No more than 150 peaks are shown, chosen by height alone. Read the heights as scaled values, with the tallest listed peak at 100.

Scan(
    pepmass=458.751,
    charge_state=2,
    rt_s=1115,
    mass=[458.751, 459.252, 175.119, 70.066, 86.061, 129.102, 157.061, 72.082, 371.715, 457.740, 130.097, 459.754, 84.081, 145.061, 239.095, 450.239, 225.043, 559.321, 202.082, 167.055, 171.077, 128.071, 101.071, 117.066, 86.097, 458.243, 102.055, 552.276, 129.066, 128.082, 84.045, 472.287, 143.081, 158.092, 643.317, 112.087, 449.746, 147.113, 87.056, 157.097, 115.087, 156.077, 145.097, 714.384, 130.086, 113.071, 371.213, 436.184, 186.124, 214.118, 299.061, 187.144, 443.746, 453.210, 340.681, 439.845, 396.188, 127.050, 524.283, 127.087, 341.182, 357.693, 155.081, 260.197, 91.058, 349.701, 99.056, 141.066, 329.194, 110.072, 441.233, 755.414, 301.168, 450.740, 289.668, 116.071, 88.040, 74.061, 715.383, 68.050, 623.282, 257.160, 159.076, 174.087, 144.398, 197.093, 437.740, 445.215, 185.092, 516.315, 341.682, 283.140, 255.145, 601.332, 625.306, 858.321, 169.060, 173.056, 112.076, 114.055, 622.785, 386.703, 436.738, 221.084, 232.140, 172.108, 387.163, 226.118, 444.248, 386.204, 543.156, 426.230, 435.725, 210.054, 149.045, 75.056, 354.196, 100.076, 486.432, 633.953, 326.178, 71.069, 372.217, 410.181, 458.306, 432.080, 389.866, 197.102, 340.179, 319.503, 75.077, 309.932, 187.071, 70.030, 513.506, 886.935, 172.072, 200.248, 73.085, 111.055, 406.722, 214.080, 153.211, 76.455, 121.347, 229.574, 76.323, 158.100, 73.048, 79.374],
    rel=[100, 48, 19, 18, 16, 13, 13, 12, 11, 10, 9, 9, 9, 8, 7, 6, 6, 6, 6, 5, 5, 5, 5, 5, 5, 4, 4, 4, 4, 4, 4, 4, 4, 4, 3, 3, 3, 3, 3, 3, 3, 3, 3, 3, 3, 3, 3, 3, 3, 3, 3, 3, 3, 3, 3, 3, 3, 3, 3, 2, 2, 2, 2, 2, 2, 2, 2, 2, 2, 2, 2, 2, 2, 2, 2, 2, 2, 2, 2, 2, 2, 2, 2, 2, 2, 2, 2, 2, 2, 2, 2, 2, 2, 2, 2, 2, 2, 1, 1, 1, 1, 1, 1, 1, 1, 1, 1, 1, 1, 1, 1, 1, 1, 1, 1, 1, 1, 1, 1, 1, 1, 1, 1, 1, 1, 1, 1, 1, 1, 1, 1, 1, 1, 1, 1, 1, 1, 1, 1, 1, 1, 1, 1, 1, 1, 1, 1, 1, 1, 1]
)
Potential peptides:
#1 SGGRSPTVR (confidence 99%)
Chemical formula: C36H65N15O13 | Calculated monoisotopic mass: 915.4886 Da | Matched intensity: 46% | Cleavages seen: 6 of 8 | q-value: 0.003 | Protein match: Collagen alpha-3(VI) chain (COL6A3, P12111) | Termini: one end was not made by the enzyme | Stretches of unproven order: S1-G2, P6-T7
Peak labels: P immonium 70.066, P immonium M+1 71.069, V immonium 72.082, V immonium M+1 73.085, T immonium 74.061, R-NH3 immonium 112.087, a2 117.066, b2-H2O 127.050, b2 145.061, y1-NH3 158.092, a3 174.087, y1 175.119, b3 202.082, y2-NH3 257.160, y6-NH3++ 349.701, y8-NH3++ 406.722, b5 445.215, precursor-H2O++ 449.746, precursor-NH3++ 450.239, precursor-NH3++ M+1 450.740, precursor++ 458.751, precursor++ M+1 459.252, precursor++ M+2 459.754, y4 472.287, y5 559.321, b7-H2O 625.306, b7 643.317, y7-NH3 755.414

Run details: organism=Homo sapiens. Recorded for this sample: material: normal distant gastric mucosa ECM (decellularized); clinical group: gastric adenocarcinoma patient. Digestion was done with trypsin. Instrument: Q Exactive, HCD.